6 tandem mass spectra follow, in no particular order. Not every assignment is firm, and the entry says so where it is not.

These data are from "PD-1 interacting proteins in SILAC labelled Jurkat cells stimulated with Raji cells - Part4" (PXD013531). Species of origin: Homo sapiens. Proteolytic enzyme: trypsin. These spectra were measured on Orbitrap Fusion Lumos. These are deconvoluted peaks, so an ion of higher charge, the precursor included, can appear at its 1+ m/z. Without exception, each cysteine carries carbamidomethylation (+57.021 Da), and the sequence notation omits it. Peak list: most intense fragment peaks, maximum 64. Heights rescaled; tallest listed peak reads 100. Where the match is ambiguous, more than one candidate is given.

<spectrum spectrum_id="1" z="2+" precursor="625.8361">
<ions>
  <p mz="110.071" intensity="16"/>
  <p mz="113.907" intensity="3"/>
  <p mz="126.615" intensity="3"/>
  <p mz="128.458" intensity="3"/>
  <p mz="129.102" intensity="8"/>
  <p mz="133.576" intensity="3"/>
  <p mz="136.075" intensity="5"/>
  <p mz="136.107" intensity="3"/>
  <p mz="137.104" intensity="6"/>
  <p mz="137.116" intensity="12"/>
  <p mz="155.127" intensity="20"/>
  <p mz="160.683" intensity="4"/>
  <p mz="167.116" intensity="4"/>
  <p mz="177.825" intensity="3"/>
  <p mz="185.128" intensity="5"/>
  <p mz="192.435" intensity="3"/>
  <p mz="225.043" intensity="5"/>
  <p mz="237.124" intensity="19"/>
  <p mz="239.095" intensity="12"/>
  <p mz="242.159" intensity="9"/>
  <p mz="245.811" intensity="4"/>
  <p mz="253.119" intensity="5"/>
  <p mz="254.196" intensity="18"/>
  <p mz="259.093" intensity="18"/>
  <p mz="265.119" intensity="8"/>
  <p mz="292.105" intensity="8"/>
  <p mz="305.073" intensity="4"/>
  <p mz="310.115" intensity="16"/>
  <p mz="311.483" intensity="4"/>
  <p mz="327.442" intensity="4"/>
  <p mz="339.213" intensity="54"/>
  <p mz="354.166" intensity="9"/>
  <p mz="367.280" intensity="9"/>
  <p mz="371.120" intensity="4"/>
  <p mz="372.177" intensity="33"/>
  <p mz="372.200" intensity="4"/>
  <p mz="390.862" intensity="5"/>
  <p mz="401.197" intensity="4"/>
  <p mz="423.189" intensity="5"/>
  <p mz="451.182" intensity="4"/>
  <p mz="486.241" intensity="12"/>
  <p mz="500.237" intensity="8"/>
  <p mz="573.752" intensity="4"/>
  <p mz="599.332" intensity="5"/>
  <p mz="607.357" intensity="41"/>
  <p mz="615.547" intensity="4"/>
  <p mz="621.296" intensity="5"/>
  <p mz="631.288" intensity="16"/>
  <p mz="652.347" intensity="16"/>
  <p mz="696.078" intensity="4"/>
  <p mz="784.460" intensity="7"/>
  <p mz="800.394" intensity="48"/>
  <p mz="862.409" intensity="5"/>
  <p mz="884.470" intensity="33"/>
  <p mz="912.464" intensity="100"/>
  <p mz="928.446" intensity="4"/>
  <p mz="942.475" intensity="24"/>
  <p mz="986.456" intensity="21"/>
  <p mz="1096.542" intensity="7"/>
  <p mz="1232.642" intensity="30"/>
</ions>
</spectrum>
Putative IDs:
1) R[Label:13C(6)15N(4)]PQPYPYPSK[Label:13C(6)15N(2)] [0.55]
2) something else [0.45]
Assignments: 136.08 immonium Y, 137.12 y1-H2O, 155.13 y1, 242.16 y2, 339.21 y3, 599.33 y5, 652.35 b5, 884.47 a7, 912.46 b7, 1096.54 b9

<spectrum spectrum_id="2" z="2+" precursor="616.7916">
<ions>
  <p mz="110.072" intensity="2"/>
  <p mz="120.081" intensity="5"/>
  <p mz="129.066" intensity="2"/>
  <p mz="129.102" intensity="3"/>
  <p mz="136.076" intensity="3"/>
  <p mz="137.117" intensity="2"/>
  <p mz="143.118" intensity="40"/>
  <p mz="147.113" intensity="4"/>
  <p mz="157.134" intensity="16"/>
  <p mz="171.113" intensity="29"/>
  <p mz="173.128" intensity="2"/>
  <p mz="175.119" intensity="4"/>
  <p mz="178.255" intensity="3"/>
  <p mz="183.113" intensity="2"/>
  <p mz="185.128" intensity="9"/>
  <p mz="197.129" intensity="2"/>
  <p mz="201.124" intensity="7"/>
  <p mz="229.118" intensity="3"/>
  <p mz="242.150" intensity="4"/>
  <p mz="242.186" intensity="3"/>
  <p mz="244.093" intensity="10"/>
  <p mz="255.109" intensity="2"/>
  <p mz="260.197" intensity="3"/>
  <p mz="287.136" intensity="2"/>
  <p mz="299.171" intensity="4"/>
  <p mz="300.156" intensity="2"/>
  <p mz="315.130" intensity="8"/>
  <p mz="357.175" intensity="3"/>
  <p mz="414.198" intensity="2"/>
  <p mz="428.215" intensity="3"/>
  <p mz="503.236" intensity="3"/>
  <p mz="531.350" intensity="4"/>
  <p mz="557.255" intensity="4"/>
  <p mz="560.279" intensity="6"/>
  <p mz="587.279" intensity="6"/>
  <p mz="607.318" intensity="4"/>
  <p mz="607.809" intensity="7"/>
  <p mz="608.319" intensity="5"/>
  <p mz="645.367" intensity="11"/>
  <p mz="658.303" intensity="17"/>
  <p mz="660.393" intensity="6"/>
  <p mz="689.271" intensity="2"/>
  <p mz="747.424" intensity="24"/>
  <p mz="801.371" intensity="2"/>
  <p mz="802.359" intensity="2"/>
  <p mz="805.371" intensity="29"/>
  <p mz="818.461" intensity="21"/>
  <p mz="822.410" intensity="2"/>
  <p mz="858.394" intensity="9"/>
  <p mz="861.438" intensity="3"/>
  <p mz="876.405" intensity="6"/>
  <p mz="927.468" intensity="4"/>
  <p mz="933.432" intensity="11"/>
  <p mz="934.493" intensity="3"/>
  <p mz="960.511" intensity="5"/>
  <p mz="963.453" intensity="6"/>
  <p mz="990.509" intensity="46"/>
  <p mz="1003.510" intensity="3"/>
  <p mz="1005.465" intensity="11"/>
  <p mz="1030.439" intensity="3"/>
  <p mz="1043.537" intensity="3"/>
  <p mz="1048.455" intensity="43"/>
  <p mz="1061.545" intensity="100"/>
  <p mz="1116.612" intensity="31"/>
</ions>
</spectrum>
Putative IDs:
1) ALDGAFTEENR[Label:13C(6)15N(4)] [0.99]
Protein match: Talin-1 (TLN1, Q9Y490)
Species: Homo sapiens
Assignments: 120.08 immonium F, 157.13 a2, 185.13 b2, 244.09 int. DGA, 299.17 y2, 300.16 b3, 357.18 b4, 428.22 b5, 557.26 y4, 658.30 y5, 805.37 b8, 858.39 y7-H2O, 876.41 y7, 933.43 y8, 1030.44 b10-H2O, 1048.46 b10

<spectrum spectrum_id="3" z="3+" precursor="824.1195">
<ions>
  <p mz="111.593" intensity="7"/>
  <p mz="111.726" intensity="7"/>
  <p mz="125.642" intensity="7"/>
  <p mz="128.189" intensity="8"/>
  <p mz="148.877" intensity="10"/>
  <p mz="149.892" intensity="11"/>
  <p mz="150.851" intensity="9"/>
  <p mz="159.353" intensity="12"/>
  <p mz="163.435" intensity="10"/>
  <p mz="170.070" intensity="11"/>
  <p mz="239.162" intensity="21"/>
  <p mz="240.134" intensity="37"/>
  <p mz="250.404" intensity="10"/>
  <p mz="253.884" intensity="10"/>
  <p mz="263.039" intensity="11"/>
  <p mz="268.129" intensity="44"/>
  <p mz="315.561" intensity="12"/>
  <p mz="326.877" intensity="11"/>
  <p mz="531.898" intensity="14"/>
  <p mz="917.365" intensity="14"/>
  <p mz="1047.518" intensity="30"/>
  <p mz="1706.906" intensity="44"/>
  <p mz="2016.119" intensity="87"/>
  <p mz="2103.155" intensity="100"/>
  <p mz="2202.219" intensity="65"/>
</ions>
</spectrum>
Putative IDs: no peptide assigned

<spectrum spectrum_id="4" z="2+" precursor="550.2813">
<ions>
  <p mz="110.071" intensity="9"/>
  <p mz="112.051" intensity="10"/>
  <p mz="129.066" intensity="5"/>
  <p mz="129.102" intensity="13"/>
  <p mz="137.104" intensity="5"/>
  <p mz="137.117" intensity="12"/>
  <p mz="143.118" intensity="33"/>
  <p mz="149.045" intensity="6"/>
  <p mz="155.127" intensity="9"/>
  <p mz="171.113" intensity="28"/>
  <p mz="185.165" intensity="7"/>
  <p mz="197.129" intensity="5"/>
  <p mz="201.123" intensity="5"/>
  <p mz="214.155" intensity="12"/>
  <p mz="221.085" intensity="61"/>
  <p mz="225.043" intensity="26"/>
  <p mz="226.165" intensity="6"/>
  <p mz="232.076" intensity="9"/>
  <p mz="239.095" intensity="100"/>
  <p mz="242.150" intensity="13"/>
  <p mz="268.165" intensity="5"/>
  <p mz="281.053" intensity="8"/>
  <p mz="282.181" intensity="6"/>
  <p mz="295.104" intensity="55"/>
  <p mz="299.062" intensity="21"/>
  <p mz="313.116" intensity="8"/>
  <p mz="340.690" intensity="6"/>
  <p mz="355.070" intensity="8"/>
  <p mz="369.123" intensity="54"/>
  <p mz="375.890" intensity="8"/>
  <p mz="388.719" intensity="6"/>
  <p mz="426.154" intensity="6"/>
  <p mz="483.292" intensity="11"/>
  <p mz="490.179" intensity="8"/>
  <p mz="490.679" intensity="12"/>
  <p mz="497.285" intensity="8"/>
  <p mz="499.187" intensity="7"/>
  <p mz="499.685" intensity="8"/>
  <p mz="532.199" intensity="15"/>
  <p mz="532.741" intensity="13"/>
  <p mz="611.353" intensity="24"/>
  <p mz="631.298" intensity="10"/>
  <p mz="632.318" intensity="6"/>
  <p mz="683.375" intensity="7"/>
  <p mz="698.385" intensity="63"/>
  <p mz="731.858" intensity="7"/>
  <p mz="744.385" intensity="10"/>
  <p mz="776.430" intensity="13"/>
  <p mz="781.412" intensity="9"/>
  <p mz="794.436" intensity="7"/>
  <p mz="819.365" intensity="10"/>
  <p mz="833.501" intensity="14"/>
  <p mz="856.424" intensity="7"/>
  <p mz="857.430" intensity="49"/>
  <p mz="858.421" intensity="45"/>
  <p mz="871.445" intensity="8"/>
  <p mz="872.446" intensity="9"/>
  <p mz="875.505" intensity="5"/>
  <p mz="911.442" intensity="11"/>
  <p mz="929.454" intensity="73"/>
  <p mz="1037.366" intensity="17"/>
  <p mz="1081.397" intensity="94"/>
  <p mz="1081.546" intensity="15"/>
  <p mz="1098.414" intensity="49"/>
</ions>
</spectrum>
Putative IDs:
1) AVACSGAAQVR[Label:13C(6)15N(4)] [0.99]
Protein match: Symplekin (SYMPK, Q92797)
Species: Homo sapiens
Assignments: 143.12 a2, 171.11 b2, 214.16 a3, 242.15 b3, 340.69 y7-H2O^2, 483.29 y4, 611.35 y6, 698.39 y7, 858.42 y8, 911.44 y9-H2O, 929.45 y9

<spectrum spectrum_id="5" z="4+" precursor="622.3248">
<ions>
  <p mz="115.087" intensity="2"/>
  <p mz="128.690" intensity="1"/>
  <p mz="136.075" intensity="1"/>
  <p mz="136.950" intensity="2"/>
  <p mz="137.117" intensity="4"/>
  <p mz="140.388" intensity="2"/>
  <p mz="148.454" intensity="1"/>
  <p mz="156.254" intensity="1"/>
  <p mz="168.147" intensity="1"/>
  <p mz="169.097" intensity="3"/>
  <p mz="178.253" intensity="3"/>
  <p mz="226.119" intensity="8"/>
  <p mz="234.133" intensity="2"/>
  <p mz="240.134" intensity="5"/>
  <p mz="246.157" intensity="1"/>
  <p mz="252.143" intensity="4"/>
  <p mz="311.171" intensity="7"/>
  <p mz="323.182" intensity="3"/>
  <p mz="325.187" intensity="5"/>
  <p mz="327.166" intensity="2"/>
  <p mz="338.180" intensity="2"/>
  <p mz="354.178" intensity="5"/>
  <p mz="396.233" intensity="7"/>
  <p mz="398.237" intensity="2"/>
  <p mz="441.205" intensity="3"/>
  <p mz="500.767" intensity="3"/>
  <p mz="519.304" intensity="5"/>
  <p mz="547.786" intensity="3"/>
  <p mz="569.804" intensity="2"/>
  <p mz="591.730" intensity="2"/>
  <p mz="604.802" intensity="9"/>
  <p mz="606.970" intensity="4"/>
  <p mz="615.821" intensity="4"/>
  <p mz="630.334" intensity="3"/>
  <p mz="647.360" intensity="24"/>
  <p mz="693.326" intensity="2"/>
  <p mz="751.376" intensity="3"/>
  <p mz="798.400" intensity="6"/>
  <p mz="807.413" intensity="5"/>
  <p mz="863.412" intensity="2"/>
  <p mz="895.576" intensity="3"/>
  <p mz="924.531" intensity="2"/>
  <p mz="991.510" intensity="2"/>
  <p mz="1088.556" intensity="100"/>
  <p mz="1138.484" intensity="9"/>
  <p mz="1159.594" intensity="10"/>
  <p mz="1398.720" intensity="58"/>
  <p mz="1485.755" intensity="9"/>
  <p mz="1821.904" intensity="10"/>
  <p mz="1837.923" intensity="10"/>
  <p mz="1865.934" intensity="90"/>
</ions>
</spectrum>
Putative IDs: no reliable match

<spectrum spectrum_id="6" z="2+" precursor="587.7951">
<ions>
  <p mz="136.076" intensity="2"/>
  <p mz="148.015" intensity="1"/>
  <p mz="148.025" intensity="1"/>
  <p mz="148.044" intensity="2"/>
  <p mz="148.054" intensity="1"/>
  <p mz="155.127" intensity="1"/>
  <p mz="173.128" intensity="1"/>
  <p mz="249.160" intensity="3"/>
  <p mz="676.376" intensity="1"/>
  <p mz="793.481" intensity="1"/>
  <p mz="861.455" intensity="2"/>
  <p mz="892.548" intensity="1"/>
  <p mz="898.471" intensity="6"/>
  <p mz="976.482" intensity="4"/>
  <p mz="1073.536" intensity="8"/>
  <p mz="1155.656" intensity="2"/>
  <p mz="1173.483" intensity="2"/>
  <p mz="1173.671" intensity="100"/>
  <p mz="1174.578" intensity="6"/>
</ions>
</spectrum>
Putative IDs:
1) TPDGQGLSTYK[Label:13C(6)15N(2)] [0.90]
Protein match: Proteasome adapter and scaffold protein ECM29 (ECPAS, Q5VYK3)
Species: Homo sapiens
Assignments: 136.08 immonium Y, 155.13 y1, 676.38 y6, 861.46 y8, 976.48 y9, 1073.54 y10, 1174.58 parent